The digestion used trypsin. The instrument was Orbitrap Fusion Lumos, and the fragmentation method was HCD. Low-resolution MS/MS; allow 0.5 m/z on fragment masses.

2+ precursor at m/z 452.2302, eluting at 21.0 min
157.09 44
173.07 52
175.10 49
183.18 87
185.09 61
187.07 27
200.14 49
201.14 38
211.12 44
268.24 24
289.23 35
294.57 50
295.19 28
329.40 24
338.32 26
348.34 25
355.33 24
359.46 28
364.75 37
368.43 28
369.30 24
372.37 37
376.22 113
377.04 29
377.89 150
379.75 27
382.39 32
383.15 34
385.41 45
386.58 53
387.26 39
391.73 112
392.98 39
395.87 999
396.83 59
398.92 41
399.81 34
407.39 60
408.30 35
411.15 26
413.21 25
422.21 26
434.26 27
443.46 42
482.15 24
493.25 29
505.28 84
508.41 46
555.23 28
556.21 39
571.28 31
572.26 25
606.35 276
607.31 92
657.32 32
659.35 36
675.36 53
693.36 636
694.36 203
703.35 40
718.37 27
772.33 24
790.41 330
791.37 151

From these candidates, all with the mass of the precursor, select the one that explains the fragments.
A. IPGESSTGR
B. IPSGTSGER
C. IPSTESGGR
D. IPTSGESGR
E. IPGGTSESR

Option: C; peptide: IPSTESGGR. Matching b and y ions: 8 for A, 7 for B, 10 for C, 7 for D and 6 for E.

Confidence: almost certain
Identified fragments: 175.10: y1, 183.18: a2, 211.12: b2, 289.23: y3, 376.22: y4, 377.04: y4 13C, 395.87: y8^2, 505.28: y5, 606.35: y6, 607.31: y6 13C, 675.36: y7-18, 693.36: y7, 694.36: y7 13C, 790.41: y8, 791.37: y8 13C